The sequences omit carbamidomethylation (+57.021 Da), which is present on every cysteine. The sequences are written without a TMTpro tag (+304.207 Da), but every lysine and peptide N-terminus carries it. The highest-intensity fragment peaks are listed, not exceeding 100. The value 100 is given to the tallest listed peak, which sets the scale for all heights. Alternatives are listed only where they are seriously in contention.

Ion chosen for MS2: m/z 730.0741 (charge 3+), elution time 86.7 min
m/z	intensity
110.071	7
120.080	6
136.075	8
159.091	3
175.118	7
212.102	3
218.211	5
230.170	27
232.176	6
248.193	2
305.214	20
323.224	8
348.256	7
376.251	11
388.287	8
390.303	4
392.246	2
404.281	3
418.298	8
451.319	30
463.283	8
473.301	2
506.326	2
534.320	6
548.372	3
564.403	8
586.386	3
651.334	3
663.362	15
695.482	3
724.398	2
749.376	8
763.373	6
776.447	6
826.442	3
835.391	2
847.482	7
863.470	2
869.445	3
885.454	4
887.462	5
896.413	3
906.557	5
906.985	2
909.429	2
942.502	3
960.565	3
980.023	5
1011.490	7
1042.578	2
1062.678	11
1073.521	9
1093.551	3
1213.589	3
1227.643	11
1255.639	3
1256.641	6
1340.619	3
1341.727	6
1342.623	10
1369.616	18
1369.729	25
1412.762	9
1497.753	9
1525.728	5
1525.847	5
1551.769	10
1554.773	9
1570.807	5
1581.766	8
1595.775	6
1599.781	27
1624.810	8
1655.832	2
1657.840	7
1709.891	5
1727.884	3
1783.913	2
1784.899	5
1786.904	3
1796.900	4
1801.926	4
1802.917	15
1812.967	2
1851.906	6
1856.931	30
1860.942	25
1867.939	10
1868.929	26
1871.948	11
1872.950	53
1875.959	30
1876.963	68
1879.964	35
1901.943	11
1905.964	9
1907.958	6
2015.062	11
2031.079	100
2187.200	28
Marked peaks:
451.319  y1 +K
564.403  y2 +L
906.557  y5 +NEV
1341.727  y9
1412.762  y10 +A
1525.847  y11 +L
863.470  y13 2+ +AE
1812.967  y14 +S
906.985  y14 2+
376.251  b1 +A
463.283  b2 +S
534.320  b3 +A
663.362  b4 +E
776.447  b5 +L
847.482  b6 +A
960.565  b7 +L
1525.728  b12
1624.810  b13 +V
348.256  a1
506.326  a3
1497.753  a12
724.398  parent-NH3 3+
305.214  intact tag
First choice: ASAELALGENNEVLK and a sodium ion in place of a proton (+21.982 Da), position not fixed by the fragments (0.40)
Precursor neutral mass: 2187.200 Da

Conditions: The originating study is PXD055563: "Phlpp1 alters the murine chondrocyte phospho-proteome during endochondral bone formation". The sample is from Mus musculus. Sample details: material: chondrocytes; extract: total protein (unenriched); fraction: 10. The proteins underwent trypsin digestion. Data were collected on Orbitrap Fusion Lumos.